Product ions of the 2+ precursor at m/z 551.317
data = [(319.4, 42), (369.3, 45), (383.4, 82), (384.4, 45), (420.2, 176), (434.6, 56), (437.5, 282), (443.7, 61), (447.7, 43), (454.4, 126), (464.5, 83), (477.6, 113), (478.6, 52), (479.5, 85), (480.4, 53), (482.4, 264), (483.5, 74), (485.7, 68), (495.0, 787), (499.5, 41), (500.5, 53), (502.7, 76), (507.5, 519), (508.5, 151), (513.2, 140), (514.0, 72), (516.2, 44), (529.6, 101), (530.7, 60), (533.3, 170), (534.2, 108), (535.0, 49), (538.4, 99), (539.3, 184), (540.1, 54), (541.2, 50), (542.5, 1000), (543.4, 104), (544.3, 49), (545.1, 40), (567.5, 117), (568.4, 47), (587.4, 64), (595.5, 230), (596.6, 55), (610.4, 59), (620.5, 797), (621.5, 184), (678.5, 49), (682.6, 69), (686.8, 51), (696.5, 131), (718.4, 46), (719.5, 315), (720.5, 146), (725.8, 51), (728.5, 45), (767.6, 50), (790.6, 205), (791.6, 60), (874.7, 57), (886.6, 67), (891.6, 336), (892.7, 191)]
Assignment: LPTAVLSTSGR
Confidence: high, 99%
Other candidates: n/a
Modified residues: none; Molecular formula: C47H84N14O16; Intensity explained: 65%; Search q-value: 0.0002; Precursor neutral mass: 1100.619 Da; Stretches of unproven order: S9-R11
Ions assigned: 319.4 = y3, 383.4 = b4, 420.2 = y4, 454.4 = a5, 464.5 = b5-H2O, 482.4 = b5, 483.5 = b5 M+1, 495.0 = y10++, 507.5 = y5, 508.5 = y5 M+1, 542.5 = precursor-H2O++, 595.5 = b6, 596.6 = b6 M+1, 620.5 = y6, 621.5 = y6 M+1, 682.6 = b7, 719.5 = y7, 720.5 = y7 M+1, 790.6 = y8, 791.6 = y8 M+1, 874.7 = y9-NH3, 891.6 = y9, 892.7 = y9 M+1

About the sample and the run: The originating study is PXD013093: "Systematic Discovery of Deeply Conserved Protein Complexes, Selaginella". Species of origin: Selaginella moellendorffii. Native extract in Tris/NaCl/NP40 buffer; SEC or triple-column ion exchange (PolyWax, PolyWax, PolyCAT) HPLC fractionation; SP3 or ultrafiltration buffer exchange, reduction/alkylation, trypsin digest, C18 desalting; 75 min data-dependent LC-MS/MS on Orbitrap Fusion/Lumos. Experimental condition: run type: fraction series; material: green tissue; extract: native protein extract, size exclusion chromatography; fraction: SEC fraction 05. Proteins were proteolysed with trypsin. Note that the instrument was Orbitrap Fusion Lumos. Fragments were measured at unit resolution, so match them within 0.5 m/z.